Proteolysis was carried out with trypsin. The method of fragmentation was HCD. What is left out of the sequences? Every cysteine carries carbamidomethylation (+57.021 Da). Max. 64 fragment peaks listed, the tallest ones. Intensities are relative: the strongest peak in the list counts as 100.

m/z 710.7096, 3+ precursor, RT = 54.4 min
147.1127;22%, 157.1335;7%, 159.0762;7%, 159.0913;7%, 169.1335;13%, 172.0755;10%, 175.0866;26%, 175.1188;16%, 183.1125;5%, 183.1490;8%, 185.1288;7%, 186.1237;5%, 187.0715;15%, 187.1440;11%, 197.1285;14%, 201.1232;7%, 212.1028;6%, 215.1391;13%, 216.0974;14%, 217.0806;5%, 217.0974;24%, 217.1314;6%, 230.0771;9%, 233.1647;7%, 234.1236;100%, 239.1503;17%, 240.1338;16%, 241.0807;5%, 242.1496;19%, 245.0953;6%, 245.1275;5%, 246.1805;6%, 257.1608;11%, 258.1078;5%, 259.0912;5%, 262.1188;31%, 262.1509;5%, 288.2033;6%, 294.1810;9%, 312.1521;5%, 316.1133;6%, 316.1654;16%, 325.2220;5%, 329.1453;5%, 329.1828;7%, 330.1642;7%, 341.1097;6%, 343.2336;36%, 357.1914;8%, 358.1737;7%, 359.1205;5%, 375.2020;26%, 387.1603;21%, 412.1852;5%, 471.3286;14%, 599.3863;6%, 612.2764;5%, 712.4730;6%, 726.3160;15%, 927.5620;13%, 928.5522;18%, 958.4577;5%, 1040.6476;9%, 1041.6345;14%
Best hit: NFLAGEEDN[Deamidated]VISQIQKPVK
P(correct): 50%
Competing matches: NFLAGEEDNVISQIQKPVK with an M+1 precursor, 25%; NFLAGEEDNVISQ[Deamidated]IQKPVK, 15%
Assigned peaks (top candidate): 147.1127 y1 | 234.1236 a2 | 242.1496 internal LAG | 245.0953 b2-NH3 | 246.1805 y2 | 258.1078 internal AGE | 262.1188 b2 | 316.1133 internal GEE | 325.2220 y3-H2O | 329.1828 internal ISQ | 343.2336 y3 | 357.1914 b3-H2O | 358.1737 b3-NH3 | 375.2020 b3 | 471.3286 y4 | 599.3863 y5 | 712.4730 y6 | 927.5620 y8 | 1040.6476 y9